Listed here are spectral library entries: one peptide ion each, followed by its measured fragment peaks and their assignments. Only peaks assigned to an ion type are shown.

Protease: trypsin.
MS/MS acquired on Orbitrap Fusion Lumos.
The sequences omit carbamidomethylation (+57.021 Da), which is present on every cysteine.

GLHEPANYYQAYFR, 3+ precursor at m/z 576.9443
175.118 36 y1
305.161 12 y2-NH3
308.172 12 b3
322.187 14 y2
419.199 21 b4-H2O
437.214 25 b4
485.250 23 y3
556.287 72 y4
605.303 12 b6
667.321 30 y5-NH3
684.345 100 y5
719.347 39 b7
847.408 46 y6
882.409 43 b8
1010.474 11 y7
Reliability: 99%

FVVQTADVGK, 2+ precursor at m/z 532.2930
120.081 80 immonium F
129.102 27 y1-H2O
130.086 10 y1-NH3
147.113 17 y1
204.135 11 y2
219.150 67 a2
247.145 31 b2
303.204 10 y3
523.282 17 p-H2O²⁺
590.314 29 y6
701.348 13 y7-NH3
718.372 14 y7
799.424 8 y8-H2O
817.436 100 y8
Reliability: 99%

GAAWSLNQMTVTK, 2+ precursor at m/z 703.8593
129.066 15 b2
129.102 13 y1-H2O
130.086 6 y1-NH3
147.113 12 y1
159.092 100 immonium W
173.129 6 int SL-CO
200.103 15 b3
201.124 7 int SL
230.129 12 int AW-CO
243.109 10 int NQ
248.161 23 y2
258.124 11 int AW
274.119 9 int WS
347.230 11 y3
358.188 12 a4
386.183 7 b4
448.278 22 y4
579.318 15 y5
690.346 6 y6-NH3
707.378 10 y6
821.420 40 y7
934.503 34 y8
1003.523 7 y9-H2O
1004.511 6 y9-NH3
1021.535 97 y9
1207.611 15 y10
Reliability: 99%